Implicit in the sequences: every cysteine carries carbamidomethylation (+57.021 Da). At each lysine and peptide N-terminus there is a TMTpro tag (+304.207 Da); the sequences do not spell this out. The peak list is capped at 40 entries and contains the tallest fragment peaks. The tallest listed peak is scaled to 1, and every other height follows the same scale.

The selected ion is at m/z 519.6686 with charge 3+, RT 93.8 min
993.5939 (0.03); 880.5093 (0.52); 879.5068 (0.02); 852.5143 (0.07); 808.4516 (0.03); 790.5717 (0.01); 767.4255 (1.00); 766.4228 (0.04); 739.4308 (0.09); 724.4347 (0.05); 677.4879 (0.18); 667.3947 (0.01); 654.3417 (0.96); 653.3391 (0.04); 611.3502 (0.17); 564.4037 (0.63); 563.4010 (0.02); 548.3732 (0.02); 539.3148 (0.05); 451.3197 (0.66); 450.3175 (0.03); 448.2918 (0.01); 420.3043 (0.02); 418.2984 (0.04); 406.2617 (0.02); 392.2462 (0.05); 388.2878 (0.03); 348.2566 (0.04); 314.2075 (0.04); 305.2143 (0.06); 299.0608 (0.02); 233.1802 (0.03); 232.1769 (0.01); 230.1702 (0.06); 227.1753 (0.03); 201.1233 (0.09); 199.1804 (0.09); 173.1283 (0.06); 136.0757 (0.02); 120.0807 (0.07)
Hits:
1. SFDLLILK (confidence 99%)
Modifications: only the fixed ones | Molecular formula: C62[13C]14H127N11[15N]4O18 | Precursor mass error: +0.3 ppm | Matched intensity: 83% | Cleavages seen: 7 of 7 | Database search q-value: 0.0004 | Observed mass: 1555.984 Da | Order not fixed by the main ion series: none
Marked peaks:
mz,ion
767.4255,b4
654.3417,b3
451.3197,y1
564.4037,y2
880.5093,b5
677.4879,y3
199.1804,internal-LL-CO
739.4308,a4
852.5143,a5
120.0807,imm(F)
305.2143,tag ion
392.2462,b1
539.3148,b2
227.1753,internal-LL
993.5939,b6
790.5717,y4

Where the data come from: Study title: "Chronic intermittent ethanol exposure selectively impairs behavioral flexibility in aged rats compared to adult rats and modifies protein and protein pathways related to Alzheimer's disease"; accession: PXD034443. Sample: Rattus norvegicus. The sample: material: hippocampus; time: young adult (8 weeks old at start); tmt mix: ethanol gavage and water gavage rats; fraction: 18. Protease for the digest: trypsin. Instrument for these spectra: Q Exactive HF.